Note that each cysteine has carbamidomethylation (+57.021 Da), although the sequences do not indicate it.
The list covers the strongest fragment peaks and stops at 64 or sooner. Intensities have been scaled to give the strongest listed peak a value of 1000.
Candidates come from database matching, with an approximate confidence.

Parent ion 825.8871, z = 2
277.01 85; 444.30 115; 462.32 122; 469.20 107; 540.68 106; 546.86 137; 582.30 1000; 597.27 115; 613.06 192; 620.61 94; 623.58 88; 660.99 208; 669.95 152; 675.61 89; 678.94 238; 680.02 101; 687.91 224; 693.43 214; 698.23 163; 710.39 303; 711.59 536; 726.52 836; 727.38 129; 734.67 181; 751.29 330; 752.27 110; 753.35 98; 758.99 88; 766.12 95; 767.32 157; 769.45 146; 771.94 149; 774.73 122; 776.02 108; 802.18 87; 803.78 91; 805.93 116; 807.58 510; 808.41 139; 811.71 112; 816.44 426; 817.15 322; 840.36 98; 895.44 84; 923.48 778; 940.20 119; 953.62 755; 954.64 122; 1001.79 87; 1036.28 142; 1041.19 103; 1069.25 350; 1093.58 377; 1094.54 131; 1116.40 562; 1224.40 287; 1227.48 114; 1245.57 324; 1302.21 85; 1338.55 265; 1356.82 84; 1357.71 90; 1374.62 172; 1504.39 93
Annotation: 582.30 y5; 711.59 y6; 840.36 y7; 953.62 y8; 1116.40 y9; 1245.57 y10; 623.58 y10 2+; 1374.62 y11; 687.91 y11 2+; 769.45 y12 2+; 277.01 b2; 698.23 b5; 1069.25 b8; 1227.48 y10-H2O; 816.44 precursor-H2O 2+; 954.64 y8 M+1
Best candidate: LYEEYLEEPNSHK, 99%
Mods: none
Formula: C74H107N17O26
Calculated monoisotopic mass: 1649.7573 Da
Share of listed intensity explained: 37%
Cleavages seen: 8 of 12
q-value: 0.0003
Neutral mass: 1649.760 Da
Order not shown by the fragments: P9-K13

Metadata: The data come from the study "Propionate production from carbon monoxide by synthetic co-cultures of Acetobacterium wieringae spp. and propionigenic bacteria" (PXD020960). Species listed for the study: Acetobacterium wieringae and Anaerotignum neopropionicum DSM 3847. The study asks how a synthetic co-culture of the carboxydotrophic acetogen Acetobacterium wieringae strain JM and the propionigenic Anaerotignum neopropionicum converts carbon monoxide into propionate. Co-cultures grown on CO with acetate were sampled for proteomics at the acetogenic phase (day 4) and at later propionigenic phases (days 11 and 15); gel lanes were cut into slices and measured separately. Conditions of this sample: strain: Acetobacterium wieringae strain JM + Anaerotignum neopropionicum DSM 3847; material: cell pellet; treatment: carbon monoxide with 20 mM acetate; medium: basal medium with 1 mM formate, 0.1 g/L yeast extract, 20 mM acetate, CO/N2/CO2 (50:30:20) headspace; time: day 4; extract: SDS lysate, in-gel trypsin digest; fraction: gel slice 1. The digest was prepared with trypsin. Spectra from LTQ Orbitrap, fragmentation method CID. The fragment scans are low resolution (about ±0.5 m/z).